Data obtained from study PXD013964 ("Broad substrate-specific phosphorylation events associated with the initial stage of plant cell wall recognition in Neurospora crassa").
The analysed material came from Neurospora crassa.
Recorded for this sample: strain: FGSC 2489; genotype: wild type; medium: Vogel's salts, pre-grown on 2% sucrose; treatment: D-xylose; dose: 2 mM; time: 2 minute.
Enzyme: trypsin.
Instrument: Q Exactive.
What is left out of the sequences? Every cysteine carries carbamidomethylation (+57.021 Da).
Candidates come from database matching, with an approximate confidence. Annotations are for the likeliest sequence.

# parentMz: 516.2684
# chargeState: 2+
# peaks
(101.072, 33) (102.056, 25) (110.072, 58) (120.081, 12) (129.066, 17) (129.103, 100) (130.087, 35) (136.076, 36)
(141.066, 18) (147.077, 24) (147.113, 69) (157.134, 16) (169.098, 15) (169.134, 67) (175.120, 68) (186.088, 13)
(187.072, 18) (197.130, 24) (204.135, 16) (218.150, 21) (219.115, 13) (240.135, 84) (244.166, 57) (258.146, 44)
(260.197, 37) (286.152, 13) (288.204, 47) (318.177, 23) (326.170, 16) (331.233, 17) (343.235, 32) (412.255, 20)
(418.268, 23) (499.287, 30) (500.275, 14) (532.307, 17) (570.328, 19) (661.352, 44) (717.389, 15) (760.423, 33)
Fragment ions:
  147.113 y1 +K
  204.135 y2 +G
  318.177 y3 +N
  532.307 y5 +TI
  661.352 y6 +E
  760.423 y7 +V
  129.103 y1-H2O
  130.087 y1-NH3
  258.146 y5-NH3 2+
  147.077 a2
  326.170 internal-PVE
  102.056 Imm-E
Possible identities:
* SSPVETINGK (probable, 90%)
Modified residues: none
Cleavages seen: 6 of 9
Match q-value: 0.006
Protein's organism: Neurospora crassa
Residues the ladder does not order: S1-P3, T6-I7